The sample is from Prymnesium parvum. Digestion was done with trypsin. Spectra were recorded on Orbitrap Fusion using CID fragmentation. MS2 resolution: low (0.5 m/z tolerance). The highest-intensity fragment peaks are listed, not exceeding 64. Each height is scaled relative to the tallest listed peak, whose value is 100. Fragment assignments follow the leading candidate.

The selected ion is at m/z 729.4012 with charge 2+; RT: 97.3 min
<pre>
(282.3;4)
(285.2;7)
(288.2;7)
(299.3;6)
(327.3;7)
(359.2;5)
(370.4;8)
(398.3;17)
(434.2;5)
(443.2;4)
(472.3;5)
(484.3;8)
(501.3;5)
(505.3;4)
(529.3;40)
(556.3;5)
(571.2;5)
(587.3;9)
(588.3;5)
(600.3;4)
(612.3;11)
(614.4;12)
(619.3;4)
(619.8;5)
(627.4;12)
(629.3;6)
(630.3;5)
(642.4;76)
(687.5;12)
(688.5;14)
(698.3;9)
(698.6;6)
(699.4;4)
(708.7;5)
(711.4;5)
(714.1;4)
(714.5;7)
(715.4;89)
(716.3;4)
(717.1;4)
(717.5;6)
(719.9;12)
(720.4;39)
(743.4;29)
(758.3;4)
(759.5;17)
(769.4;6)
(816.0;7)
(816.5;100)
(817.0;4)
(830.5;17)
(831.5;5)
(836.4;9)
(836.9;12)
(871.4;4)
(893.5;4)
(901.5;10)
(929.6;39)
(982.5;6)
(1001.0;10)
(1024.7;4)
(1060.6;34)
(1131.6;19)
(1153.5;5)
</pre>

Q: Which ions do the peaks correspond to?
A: 434.2 -> y4; 505.3 -> y5 +A; 715.4 -> y7 +PL; 816.5 -> y8 +T; 929.6 -> y9 +L; 1060.6 -> y10 +M; 1131.6 -> y11 +A; 327.3 -> b4; 398.3 -> b5 +A; 529.3 -> b6 +M; 642.4 -> b7 +L; 743.4 -> b8 +T; 1024.7 -> b11 +PLA; 288.2 -> y3-NH3; 600.3 -> y6-H2O; 299.3 -> a4; 370.4 -> a5; 501.3 -> a6; 720.4 -> p-H2O^2+; 716.3 -> y7 13C

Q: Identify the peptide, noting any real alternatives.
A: AAALAMLTPLAEASK [near certain]

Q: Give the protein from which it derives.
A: Thioredoxin domain-containing protein (AB1Y20_001130, A0AB34KCP5), residues 314 to 328.